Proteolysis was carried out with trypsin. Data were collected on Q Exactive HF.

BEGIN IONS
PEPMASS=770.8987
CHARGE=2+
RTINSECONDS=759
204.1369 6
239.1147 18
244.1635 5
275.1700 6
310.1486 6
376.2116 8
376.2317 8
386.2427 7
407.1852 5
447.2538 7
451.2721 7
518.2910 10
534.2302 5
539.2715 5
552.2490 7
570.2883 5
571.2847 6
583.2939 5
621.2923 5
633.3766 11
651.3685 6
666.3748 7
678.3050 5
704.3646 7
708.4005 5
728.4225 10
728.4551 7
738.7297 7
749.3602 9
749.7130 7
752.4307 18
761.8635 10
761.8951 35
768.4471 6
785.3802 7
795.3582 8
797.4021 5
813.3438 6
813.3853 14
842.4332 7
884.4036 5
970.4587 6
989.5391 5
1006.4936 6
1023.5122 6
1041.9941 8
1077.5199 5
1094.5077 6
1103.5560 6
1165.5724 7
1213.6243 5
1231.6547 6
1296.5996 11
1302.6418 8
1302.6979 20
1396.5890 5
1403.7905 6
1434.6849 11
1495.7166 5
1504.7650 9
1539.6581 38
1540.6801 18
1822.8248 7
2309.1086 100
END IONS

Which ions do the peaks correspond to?
204.14: y2+, 239.11: b2+, 275.17: y3+, 310.15: b3+, 376.21: y4+, 407.19: b7++, 447.25: y5+, 518.29: y6+, 552.25: b5+, 583.29: b11++, 728.42: y8+, 761.90: precursor-H2O++, 795.36: b7-H2O+, 989.54: y10+, 1006.49: b9-NH3+, 1023.51: b9+, 1077.52: b10-NH3+, 1165.57: b11+, 1213.62: y12-H2O+, 1231.65: y12+, 1302.70: y13+

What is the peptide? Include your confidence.
HTAQNFNPLAATAGK
Confidence: 99%

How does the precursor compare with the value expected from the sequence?
The error is +2.2 ppm, given a calculated m/z of 770.8970.